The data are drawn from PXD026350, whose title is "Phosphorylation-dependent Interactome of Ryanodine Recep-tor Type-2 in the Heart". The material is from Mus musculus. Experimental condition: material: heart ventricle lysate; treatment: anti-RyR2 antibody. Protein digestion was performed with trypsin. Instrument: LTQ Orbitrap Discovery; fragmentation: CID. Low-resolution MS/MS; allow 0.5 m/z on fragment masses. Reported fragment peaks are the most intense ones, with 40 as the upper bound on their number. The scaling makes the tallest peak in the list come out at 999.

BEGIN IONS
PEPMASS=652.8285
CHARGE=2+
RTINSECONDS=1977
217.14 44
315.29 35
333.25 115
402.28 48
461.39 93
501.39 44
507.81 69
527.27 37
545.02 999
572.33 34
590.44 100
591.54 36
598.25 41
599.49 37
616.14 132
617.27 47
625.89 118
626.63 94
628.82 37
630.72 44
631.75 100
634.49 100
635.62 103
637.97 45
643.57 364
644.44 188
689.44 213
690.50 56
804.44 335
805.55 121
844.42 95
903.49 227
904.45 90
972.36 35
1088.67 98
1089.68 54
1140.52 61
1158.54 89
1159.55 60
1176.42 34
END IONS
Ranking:
1. SEGQVDVEKWK (confidence 99%)
Calculated mass: 1303.6408 Da
Precursor error: +1.2 ppm
Matched intensity: 75%
Bond coverage: 8 of 10
From protein: Ryanodine receptor 2 (Ryr2, E9Q401)
Residues: 89-99
Protein's organism: Mus musculus
Observed mass: 1303.642 Da
Residues the ladder does not order: S1-E2, G3-Q4
Annotated peaks:
217.14 → b2
315.29 → y2-H2O
333.25 → y2
402.28 → b4
461.39 → y3
501.39 → b5
545.02 → y9++
572.33 → y4-H2O
590.44 → y4
591.54 → y4 13C
598.25 → b6-H2O
643.57 → prec-H2O++
689.44 → y5
690.50 → y5 13C
804.44 → y6
805.55 → y6 13C
844.42 → b8
903.49 → y7
904.45 → y7 13C
972.36 → b9
1088.67 → y9
1089.68 → y9 13C
1140.52 → b10-H2O
1158.54 → b10
1159.55 → b10 13C